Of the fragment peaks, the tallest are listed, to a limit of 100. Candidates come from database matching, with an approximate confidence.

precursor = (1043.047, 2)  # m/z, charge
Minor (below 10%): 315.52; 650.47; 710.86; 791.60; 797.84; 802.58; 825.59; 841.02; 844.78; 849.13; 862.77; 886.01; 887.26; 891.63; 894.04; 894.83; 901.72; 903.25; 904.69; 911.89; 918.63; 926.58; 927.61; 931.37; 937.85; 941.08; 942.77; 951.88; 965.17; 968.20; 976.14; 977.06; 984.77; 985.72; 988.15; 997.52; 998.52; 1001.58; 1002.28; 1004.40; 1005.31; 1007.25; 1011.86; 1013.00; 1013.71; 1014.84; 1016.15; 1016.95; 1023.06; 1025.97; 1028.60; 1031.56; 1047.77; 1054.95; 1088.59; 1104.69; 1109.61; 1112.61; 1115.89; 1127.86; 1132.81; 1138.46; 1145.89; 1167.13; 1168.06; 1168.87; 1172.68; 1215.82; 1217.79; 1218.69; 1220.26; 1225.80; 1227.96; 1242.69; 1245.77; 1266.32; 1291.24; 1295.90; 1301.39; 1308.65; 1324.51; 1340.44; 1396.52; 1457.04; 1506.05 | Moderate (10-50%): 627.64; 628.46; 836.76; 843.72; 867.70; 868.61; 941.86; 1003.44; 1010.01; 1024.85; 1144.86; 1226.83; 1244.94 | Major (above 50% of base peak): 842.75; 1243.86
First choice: no reliable match
Measured neutral mass: 2084.079 Da

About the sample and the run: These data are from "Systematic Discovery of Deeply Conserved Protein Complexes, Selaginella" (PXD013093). The sample originates from Selaginella moellendorffii. Conditions of this sample: run type: fraction series; material: green tissue; extract: native protein extract, size exclusion chromatography; fraction: SEC fraction 03. Digestion: trypsin. Spectra from Orbitrap Fusion Lumos. Fragment tolerance: 0.5 m/z.